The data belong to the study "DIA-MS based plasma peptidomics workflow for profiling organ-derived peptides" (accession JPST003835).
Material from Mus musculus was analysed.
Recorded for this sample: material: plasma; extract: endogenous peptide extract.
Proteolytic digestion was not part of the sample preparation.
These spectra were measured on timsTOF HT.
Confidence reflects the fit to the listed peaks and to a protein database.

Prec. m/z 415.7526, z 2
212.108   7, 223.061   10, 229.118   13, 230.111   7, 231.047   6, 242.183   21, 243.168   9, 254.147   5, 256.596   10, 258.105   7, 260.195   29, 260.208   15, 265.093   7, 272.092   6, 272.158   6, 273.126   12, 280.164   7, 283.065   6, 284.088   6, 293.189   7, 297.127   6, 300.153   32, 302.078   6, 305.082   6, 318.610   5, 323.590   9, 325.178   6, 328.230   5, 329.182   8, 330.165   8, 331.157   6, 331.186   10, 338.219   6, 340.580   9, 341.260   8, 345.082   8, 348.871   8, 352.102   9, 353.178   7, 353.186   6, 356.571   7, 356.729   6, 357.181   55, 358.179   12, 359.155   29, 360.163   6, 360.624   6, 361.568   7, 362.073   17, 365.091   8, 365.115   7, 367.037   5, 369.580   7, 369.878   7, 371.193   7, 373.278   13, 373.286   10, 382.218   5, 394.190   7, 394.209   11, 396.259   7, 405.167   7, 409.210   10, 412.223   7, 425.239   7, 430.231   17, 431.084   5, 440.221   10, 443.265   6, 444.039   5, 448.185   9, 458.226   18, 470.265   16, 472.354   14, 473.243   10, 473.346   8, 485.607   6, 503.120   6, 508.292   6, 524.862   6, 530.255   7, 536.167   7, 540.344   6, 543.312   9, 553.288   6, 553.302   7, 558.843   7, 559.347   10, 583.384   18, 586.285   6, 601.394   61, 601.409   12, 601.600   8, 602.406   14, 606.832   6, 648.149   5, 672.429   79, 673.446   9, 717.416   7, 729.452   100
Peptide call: TGAEVLKL
Reliability: 0.90
Runners-up: TQEVLKL [0.05]
Different peptides fit this precursor.
Modified residues: none
Calculated monoisotopic mass: 829.4909 Da
Mass error: -0.3 ppm
Explained intensity: 38%
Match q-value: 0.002
Protein: Protein rogdi homolog (Rogdi, Q3TDK6)
Position in protein: 138-145
Stretches of unproven order: K7-L8
Explained peaks (first sequence): 230.111 [b3], 243.168 [y2-NH3], 260.195 [y2], 300.153 [AEV internal], 359.155 [b4], 373.278 [y3], 430.231 [a5], 440.221 [b5-H2O], 458.226 [b5], 472.354 [y4], 553.302 [b6-H2O], 583.384 [y5-H2O], 601.394 [y5], 672.429 [y6], 729.452 [y7]